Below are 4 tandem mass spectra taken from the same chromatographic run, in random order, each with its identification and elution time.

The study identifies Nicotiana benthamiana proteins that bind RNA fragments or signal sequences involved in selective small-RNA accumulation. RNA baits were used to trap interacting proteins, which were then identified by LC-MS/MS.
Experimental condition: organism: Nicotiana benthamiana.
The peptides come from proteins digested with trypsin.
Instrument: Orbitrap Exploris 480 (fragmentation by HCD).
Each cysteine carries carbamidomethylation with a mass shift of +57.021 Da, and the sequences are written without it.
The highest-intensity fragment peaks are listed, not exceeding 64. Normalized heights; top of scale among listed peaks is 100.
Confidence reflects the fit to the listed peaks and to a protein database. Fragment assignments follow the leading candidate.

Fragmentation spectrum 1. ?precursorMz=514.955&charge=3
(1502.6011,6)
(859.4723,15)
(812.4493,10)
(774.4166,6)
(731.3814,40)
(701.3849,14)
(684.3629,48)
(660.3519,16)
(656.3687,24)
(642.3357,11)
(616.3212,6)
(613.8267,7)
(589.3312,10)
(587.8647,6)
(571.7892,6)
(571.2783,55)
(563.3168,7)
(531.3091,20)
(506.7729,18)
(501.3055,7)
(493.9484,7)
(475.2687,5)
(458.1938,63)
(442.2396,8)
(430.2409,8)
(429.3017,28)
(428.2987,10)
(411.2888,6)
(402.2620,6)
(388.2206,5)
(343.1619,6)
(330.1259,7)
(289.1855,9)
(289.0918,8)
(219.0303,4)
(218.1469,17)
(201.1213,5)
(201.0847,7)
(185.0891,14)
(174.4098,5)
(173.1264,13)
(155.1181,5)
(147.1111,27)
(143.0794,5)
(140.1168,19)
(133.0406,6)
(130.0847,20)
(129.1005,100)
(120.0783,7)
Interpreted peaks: 129.1005 y1-H2O; 130.0847 y1-NH3; 143.0794 internal AA; 147.1111 y1; 201.0847 internal AE; 201.1213 y2-NH3; 218.1469 y2; 289.1855 y3; 330.1259 internal AEE; 343.1619 b3; 402.2620 y4; 430.2409 y8++; 442.2396 b8++; 458.1938 b4; 506.7729 b9++; 531.3091 y5; 571.2783 b5; 642.3357 y6-H2O; 656.3687 y12-H2O++; 660.3519 y6; 684.3629 b6; 731.3814 y7; 812.4493 b7; 859.4723 y8
Top candidate: RGEDLLKAEELAAK
Conf.: 99%
Retention time: 71.6 min

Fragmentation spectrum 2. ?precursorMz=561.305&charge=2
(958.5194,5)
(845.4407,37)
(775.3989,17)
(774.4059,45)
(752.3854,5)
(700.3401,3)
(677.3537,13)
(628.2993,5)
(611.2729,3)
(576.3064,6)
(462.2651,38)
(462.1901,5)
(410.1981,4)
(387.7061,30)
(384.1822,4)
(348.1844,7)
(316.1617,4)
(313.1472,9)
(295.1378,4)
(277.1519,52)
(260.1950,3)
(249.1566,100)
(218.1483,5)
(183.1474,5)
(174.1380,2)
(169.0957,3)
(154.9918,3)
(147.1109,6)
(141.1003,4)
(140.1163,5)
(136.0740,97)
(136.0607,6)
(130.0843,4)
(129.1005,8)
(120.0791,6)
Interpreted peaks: 120.0791 imm. F; 129.1005 y1-H2O; 130.0843 y1-NH3; 136.0740 imm. Y; 141.1003 internal AP-CO; 147.1109 y1; 169.0957 internal AP; 218.1483 y2; 249.1566 a2; 277.1519 b2; 295.1378 internal PTN-H2O; 313.1472 internal PTN; 316.1617 internal PFA; 348.1844 b3; 384.1822 internal APTN; 387.7061 y7++; 410.1981 internal PTNP; 462.2651 y4; 576.3064 y5; 628.2993 internal PTNPFA; 677.3537 y6; 774.4059 y7; 845.4407 y8; 958.5194 y9
Top candidate: YLAPTNPFAK
Conf.: 99%
Retention time: 83.3 min

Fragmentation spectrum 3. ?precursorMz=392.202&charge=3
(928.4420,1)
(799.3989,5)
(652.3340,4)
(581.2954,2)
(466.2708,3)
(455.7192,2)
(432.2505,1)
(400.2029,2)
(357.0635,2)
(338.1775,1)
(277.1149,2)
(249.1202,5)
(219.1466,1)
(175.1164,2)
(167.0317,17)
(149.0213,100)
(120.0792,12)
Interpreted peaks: 120.0792 imm. F; 175.1164 y1; 219.1466 a2; 338.1775 y2; 400.2029 y6++; 455.7192 y7-H2O++; 466.2708 y3; 581.2954 y4; 652.3340 y5; 799.3989 y6; 928.4420 y7
Top candidate: VFEFADKYR
Conf.: 99%
Retention time: 73.1 min

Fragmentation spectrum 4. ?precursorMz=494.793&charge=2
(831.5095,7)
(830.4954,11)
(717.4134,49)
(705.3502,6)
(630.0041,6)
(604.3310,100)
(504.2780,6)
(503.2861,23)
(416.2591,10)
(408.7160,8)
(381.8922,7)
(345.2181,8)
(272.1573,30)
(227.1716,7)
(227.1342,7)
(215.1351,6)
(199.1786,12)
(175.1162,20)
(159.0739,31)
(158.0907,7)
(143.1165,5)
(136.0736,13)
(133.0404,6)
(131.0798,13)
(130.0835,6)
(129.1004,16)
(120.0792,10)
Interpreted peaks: 131.0798 a2; 158.0907 y1-NH3; 159.0739 b2; 175.1162 y1; 199.1786 internal LI-CO; 215.1351 internal IT; 227.1716 internal LI; 272.1573 b3; 345.2181 y3; 416.2591 y4; 503.2861 y5; 604.3310 y6; 717.4134 y7; 830.4954 y8
Top candidate: SALITSAGLR
Conf.: 99%
Retention time: 72.0 min